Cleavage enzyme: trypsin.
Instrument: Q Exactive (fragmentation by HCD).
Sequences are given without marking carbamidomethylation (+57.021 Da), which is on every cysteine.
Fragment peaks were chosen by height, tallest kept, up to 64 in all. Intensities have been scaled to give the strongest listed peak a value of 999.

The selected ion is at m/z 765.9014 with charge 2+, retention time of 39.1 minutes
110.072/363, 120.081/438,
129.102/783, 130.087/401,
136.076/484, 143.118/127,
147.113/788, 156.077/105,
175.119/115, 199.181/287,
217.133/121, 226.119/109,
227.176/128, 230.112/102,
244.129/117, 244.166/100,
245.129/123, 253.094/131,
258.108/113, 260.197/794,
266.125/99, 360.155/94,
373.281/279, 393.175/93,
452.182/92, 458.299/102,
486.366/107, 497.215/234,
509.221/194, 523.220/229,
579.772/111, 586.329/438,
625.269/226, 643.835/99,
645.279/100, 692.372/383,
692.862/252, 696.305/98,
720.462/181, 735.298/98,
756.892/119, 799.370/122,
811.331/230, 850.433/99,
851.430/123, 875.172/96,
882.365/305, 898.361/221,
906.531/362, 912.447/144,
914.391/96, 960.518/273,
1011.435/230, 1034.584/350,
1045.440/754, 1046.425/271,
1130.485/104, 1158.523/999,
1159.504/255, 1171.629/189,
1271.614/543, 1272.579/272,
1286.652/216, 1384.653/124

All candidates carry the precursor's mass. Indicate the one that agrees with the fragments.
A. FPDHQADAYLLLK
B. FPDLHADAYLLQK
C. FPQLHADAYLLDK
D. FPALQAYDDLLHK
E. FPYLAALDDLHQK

The answer is FPDHQADAYLLLK, option A.

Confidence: 0.99
Fragment assignments: H immonium at 110.072, F immonium at 120.081, y1-H2O at 129.102, y1-NH3 at 130.087, Y immonium at 136.076, y1 at 147.113, internal LL-CO at 199.181, a2 at 217.133, internal LL at 227.176, b2 at 245.129, internal DH at 253.094, internal ADA at 258.108, y2 at 260.197, internal HQ at 266.125, b3 at 360.155, y3 at 373.281, y4 at 486.366, b4 at 497.215, b9^2+ at 523.220, b10^2+ at 579.772, y10^2+ at 586.329, b5 at 625.269, y11^2+ at 643.835, y12^2+ at 692.372, b12^2+ at 692.862, b6 at 696.305, y6 at 720.462, prec-H2O^2+ at 756.892, b7 at 811.331, b8 at 882.365, y8 at 906.531, y9 at 1034.584, b9 at 1045.440, b10 at 1158.523, y10 at 1171.629, b11 at 1271.614, y11 at 1286.652